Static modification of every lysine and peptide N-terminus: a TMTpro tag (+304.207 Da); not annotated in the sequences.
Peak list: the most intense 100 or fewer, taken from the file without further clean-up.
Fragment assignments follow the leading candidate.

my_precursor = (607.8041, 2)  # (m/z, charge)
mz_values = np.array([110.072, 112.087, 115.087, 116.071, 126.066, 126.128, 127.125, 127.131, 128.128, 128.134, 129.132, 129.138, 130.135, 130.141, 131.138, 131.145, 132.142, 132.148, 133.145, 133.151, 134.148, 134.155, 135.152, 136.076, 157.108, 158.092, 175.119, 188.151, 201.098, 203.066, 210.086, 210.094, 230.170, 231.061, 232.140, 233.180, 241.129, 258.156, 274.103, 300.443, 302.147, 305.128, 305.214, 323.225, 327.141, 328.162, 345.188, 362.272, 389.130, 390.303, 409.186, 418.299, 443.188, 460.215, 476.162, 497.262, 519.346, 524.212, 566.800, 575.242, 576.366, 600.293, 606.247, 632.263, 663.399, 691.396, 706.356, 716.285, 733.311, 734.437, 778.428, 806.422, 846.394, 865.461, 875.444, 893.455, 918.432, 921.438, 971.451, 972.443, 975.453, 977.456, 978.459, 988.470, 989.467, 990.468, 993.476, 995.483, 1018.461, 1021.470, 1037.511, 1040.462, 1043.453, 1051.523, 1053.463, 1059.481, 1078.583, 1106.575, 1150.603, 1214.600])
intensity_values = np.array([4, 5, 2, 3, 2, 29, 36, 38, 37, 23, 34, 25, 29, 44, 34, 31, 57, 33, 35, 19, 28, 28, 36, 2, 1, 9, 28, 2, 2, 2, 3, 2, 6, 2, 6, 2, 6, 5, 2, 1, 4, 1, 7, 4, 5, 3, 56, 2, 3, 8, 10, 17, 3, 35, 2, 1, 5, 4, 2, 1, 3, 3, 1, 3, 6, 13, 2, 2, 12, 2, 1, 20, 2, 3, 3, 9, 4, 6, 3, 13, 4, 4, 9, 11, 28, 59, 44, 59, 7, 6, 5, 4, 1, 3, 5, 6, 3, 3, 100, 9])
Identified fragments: reporter (132.142), y3-CH4SO (345.188), reporter (130.141), reporter (127.131), reporter (128.128), reporter (135.152), reporter (127.125), y4-CH4SO (460.215), reporter (133.145), reporter (131.138), reporter (129.132), reporter (132.148), reporter (131.145), reporter (126.128), reporter (130.135), reporter (134.148), y1 (175.119), reporter (134.155), reporter (129.138), reporter (128.134), b5 (806.422), reporter (133.151), b1 (418.299), b4 (691.396), y7-CH4SO (733.311), y3 (409.186), y1-NH3 (158.092), parent (1214.600), b6 (893.455), a1 (390.303), intact tag (305.214), a4 (663.399), b2 (519.346), imm R-NH3 (112.087), y2-CH4SO (258.156), y4 (524.212), a6 (865.461), y6-CH4SO (632.263), b6-H2O (875.444), b3 (576.366), y2-NH3 (305.128), a5 (778.428), y5-CH4SO (575.242), y1-H2O (157.108)
ID: ITGDDSM(ox)R - firm, 99%
Modified residues: oxidation on M7
Elemental formula: C42[13C]7H84N12[15N]2O19S
Precursor mass error: +0.3 ppm
Intensity explained: 65%
Backbone bonds with an ion: 7 of 7
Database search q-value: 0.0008
From protein: Filamin-C (FLNC, Q14315)
Protein positions: 1946-1953
Organism: Homo sapiens
Order not fixed by the main ion series: none

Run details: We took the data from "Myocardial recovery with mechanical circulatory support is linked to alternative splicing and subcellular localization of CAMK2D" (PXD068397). Sample origin: Homo sapiens. Digestion of the proteins employed trypsin. Analysis was carried out on Q Exactive HF-X. Fragments with a clear isotope pattern were recalculated as singly charged ions.